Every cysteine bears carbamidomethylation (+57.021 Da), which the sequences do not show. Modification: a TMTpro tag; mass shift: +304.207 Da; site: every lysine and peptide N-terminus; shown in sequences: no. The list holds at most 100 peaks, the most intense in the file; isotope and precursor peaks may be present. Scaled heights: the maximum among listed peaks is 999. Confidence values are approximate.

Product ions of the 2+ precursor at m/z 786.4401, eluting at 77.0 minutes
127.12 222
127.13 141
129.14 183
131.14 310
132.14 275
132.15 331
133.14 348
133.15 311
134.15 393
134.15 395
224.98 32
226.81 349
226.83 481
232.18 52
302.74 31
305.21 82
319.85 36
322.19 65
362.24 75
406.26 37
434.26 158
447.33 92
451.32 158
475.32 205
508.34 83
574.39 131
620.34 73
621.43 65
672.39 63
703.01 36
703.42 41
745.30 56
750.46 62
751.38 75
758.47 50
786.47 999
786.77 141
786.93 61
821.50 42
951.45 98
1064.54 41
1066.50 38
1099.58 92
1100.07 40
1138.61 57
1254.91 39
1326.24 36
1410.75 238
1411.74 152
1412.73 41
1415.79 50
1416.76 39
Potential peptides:
1. EWMAELGK (confidence 0.99)
Mods: only the fixed ones
Chemical formula: C59[13C]14H116N12[15N]4O19S
Calculated monoisotopic mass: 1570.8674 Da
Precursor mass error: -1.1 ppm
Backbone bonds with an ion: 7 of 7
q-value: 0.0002
Measured neutral mass: 1570.866 Da
Order taken from the database: none
Identified fragments: 127.12 -> tag reporter; 127.13 -> tag reporter; 129.14 -> tag reporter; 131.14 -> tag reporter; 132.14 -> tag reporter; 132.15 -> tag reporter; 133.14 -> tag reporter; 133.15 -> tag reporter; 134.15 -> tag reporter; 134.15 -> tag reporter; 305.21 -> whole tag; 406.26 -> a1; 434.26 -> b1; 451.32 -> y1; 508.34 -> y2; 620.34 -> b2; 621.43 -> y3; 750.46 -> y4; 751.38 -> b3; 821.50 -> y5; 951.45 -> b5; 1064.54 -> b6

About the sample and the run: The digesting enzyme was trypsin. Note that the instrument was Orbitrap Fusion Lumos.